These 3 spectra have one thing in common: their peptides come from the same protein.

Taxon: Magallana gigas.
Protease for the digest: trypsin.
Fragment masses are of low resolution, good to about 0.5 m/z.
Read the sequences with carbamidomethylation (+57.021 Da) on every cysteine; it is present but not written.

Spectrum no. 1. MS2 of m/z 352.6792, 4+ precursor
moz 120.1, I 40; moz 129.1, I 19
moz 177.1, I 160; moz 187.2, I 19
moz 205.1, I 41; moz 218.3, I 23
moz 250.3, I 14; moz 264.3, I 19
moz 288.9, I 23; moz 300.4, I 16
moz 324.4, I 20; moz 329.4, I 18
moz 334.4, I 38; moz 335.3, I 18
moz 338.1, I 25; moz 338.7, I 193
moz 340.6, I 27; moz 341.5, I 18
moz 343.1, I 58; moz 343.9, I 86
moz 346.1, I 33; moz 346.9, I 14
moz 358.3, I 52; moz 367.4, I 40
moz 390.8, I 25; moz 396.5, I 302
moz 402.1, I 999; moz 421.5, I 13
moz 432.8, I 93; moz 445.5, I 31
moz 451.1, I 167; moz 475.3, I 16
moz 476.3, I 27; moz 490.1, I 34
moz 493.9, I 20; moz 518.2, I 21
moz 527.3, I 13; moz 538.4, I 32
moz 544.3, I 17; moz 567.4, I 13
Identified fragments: {"y2 +AK": 218.3, "y4 +EE": 476.3, "y6 2+ +EK": 367.4, "y7 2+ +M": 432.8, "y9 2+ +PN": 538.4, "y10 3+ +K": 402.1, "y11 3+ +F": 451.1, "b2 +GF": 205.1, "b6 2+": 338.1, "a2": 177.1, "imm F": 120.1}
Shortlist:
#1 GFKPNMEKEEAK (99%)

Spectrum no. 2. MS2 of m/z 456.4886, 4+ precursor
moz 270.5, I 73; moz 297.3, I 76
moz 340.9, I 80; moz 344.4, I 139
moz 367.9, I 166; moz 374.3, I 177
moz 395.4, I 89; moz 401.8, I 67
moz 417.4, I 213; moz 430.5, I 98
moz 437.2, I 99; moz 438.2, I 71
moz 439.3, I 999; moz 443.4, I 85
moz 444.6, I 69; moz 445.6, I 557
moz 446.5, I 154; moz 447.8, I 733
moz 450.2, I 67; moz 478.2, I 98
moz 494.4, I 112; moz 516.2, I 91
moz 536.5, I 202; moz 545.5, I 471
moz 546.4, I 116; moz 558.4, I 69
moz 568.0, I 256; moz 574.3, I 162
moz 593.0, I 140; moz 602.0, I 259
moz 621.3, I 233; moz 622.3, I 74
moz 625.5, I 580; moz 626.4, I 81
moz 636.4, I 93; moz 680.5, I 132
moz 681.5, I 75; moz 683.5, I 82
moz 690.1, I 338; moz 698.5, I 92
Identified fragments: {"y3 +NLK": 374.3, "y5 +EA": 574.3, "y9 2+": 545.5, "y10 2+ +I": 602.0, "y10 3+": 401.8, "y11 2+ +Y": 683.5, "b5": 621.3, "b6 2+ +I": 367.9, "b9 2+ +RPF": 568.0, "b10 2+ +D": 625.5, "b11 2+ +E": 690.1, "y4 or b7 2+": 445.6, "b8 2+ or y12 3+": 494.4, "b5 isotope": 622.3}
Shortlist:
#1 DKVDYIRPFDEANLK (99%)

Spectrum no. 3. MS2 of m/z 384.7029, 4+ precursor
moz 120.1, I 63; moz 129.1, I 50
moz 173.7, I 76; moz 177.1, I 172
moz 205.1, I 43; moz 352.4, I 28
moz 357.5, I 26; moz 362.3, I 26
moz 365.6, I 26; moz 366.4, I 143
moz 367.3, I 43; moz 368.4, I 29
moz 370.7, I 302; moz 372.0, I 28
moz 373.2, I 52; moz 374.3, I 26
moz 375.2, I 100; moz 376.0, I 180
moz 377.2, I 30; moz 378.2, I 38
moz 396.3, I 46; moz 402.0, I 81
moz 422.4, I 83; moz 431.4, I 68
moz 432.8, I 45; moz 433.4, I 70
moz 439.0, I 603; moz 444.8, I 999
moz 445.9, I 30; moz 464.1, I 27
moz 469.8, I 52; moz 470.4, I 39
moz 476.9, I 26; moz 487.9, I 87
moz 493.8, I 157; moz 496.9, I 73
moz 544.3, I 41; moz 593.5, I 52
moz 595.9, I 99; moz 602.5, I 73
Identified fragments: {"y7 2+": 431.4, "y8 2+ +M": 496.9, "y10 2+ +PN": 602.5, "y10 3+": 402.0, "y11 3+ +K": 444.8, "y12 3+ +F": 493.8, "b2 +GF": 205.1, "b5 +KPN": 544.3, "b10 2+": 595.9, "y7-H2O 2+": 422.4, "a2": 177.1, "y8-H2O 2+ or y12-H2O 3+": 487.9, "imm F": 120.1}
Shortlist:
#1 GFKPNMEKEEAKK (99%)

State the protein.
Proteasome subunit beta (CGI_10011558, K1PVF6).

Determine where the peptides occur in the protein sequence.
GFKPNMEKEEAK (180-191), GFKPNMEKEEAKK (180-192), DKVDYIRPFDEANLK (220-234).

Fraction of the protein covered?
28 of 275 residues, which is 10%.